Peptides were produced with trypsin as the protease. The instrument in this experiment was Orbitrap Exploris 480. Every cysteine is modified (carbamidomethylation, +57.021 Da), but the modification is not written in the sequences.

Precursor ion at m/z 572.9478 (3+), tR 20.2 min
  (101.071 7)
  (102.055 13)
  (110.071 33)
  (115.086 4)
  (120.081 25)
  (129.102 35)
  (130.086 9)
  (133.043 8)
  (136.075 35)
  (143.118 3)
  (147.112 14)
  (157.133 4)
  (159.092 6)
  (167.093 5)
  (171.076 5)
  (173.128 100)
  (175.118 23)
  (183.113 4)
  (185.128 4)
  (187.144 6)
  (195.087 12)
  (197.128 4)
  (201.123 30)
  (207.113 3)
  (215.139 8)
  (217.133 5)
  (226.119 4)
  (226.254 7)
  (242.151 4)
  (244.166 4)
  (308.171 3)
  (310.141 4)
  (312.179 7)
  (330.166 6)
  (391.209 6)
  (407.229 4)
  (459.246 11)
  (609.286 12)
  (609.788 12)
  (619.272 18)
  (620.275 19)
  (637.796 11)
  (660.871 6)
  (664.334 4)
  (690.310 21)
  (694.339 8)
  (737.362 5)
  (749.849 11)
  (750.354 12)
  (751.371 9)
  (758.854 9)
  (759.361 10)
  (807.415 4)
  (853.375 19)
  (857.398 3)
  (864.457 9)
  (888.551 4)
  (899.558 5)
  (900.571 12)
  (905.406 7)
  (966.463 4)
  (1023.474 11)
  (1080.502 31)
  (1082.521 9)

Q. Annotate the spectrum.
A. y1 (175.118) | y2 (312.179) | y3 (459.246) | y4 (619.272) | y4 2+ (310.141) | y5 (690.310) | y6 (853.375) | y7 (966.463) | y8 (1023.474) | y9 (1080.502) | y10 2+ (609.286) | y11 2+ (637.796) | y13 2+ (758.854) | b2 (201.123) | b3 (330.166) | b7 (694.339) | b8 (751.371) | b9 (864.457) | y13-H2O 2+ (749.849) | y13-NH3 2+ (750.354) | b2-H2O (183.113) | a2 (173.128) | internal-GH-CO (167.093) | internal-GH (195.087) | internal-LGH (308.171) | immonium E (102.055) | immonium H (110.071) | immonium F (120.081) | immonium C(cam) (133.043) | immonium Y (136.075) | y10 2+ isotope (609.788) | y13 2+ isotope (759.361)

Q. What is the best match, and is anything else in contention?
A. SLELGHGGLYACFHR - very strong

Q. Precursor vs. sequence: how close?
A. The deviation from the calculated m/z of 572.9473 is +0.8 ppm.

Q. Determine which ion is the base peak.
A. m/z 173.128, ion a2, the first 2 residues (SL), charge 1+, minus CO.